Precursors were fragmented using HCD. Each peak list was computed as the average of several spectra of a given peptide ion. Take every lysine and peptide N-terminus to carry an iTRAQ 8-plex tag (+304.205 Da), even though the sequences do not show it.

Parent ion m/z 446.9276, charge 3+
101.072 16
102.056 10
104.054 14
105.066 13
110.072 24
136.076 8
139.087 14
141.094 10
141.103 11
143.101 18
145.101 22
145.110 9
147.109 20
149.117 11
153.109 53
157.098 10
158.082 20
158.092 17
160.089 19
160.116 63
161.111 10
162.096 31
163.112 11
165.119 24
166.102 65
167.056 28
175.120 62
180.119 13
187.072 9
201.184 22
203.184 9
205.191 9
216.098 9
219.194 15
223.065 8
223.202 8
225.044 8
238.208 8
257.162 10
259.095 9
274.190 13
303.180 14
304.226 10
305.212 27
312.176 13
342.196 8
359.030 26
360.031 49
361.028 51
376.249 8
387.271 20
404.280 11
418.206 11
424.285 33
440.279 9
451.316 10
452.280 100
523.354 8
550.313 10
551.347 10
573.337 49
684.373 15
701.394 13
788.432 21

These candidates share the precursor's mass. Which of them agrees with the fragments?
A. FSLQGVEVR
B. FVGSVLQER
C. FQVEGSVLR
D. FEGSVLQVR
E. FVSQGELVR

Which one? E, FVSQGELVR. b and y ions matched in the spectrum: 3 for A, 4 for B, 3 for C, 3 for D and 8 for E.

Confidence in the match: confident
Assignments: 452.280 b_1 | 175.120 y_1 | 573.337 y_5 | 424.285 a_1 | 305.212 tag ion | 788.432 y_7 | 387.271 y_3 | 158.092 y_1-NH3 | 101.072 imm. Q | 684.373 y_6-NH3 | 274.190 y_2 | 701.394 y_6 | 102.056 imm. E | 257.162 y_2-NH3 | 551.347 b_2 | 342.196 y_6-H2O(2+) | 523.354 a_2